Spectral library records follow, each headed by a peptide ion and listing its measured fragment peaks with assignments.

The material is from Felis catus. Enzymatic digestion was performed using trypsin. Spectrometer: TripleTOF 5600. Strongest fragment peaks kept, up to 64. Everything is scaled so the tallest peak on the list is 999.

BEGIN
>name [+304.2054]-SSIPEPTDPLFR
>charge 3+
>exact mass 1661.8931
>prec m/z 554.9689
# m/z	Rel. Int.	label
136.076	62
139.087	37
143.109	35
145.100	41
145.112	60
155.083	39
158.094	51	y1-NH3
159.093	62
171.115	62	int(PT-CO)
175.120	200	y1
183.151	59	int(IP-CO)
197.133	41
199.109	161	int(PT)
201.184	141
203.182	56
205.189	45
211.144	79	int(IP)
215.133	37
219.195	78
227.102	100	int(PE)
260.137	65
288.134	43
296.129	63
305.161	80	y2-NH3
305.200	37
305.210	56
305.218	68
314.137	49	int(PTD)
374.230	121
374.243	62
376.248	76
392.245	106	b1
418.300	43
433.259	68
443.253	49
451.278	87
451.313	120
451.333	43
460.268	37
461.263	313
472.272	60
479.272	221
479.290	87
514.319	37	y4-H2O
515.302	109	y4-NH3
517.274	35
520.291	37
532.326	999	y4
534.277	86
564.358	95
574.340	35
574.358	70	b3-H2O
592.356	147
620.326	43
708.455	43
748.404	80	y6
782.358	33
845.431	80
845.456	119	y7
845.494	49
869.485	82
869.533	47
974.500	35	y8
1071.553	46	y9
END
Reliability: very high, 99%

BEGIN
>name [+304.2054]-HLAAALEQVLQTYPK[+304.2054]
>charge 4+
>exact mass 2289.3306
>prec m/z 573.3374
# m/z	Rel. Int.	label
110.070	220	immonium H
136.076	467	immonium Y
143.103	146
145.102	183
159.100	183
201.185	338
212.102	146
215.118	146
219.197	292
221.192	242
221.635	234
258.101	146
305.206	263
305.211	162	whole tag
325.172	117
346.126	125
376.219	125
384.744	409	b5++
385.231	213
404.257	162
414.277	176	a1
441.273	117	b6++
442.262	292	int(VLQT)
442.285	175
450.301	117
451.317	476	y1
451.343	146
452.325	83
475.326	117
508.304	95
514.312	146
527.341	175
534.305	154
548.377	999	y2
551.336	128
555.342	264
626.362	117
626.384	603	b3
626.405	205
650.337	103
697.414	292
697.430	584	b4
764.416	59
767.459	97
768.450	933
811.454	58
812.476	146	y4
846.485	59
853.585	59
880.388	58
880.561	58
881.532	184
901.512	58
905.478	66
1010.560	125
1010.611	146	b7
1011.583	117
1070.552	88
1138.597	59
1138.650	467	b8
1138.677	184
1139.635	59
1237.691	59
1337.841	96
END
Reliability: very high, 99%

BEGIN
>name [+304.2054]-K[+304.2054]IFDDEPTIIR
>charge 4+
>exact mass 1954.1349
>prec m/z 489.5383
# m/z	Rel. Int.	label
102.055	56	immonium E
110.069	78
136.079	56
139.088	104
143.097	91
143.108	167
145.100	141
145.109	110
147.110	98
156.113	66
157.101	62
158.092	78	y1-NH3
161.110	59
163.113	62
171.113	94
175.121	292	y1
181.096	130
185.058	68
187.143	76
197.128	59
199.107	100
199.182	59
201.184	370
203.184	185
205.191	126
219.194	220
221.193	75
223.204	75
233.165	59
245.078	59
271.178	230	y2-NH3
288.205	242	y2
294.183	119	int(PTI-H2O)
304.227	84
305.210	192
305.213	293	whole tag
312.193	100	int(PTI)
322.237	132
323.222	66
378.131	78	int(FDD)
401.289	197	y3
433.313	56
440.278	81
451.316	123
502.335	447	y4
503.352	66
512.326	94
519.333	63
581.365	76
581.389	129
582.363	127	y5-NH3
595.404	59
599.381	999
599.388	110	y5
692.406	62
709.520	112	a1
710.411	112	y6-H2O
737.508	944	b1
822.593	135	a2
850.579	141
850.612	100	b2
969.666	56	a3
1227.709	221	b5
1227.748	110
END
Reliability: very high, 99%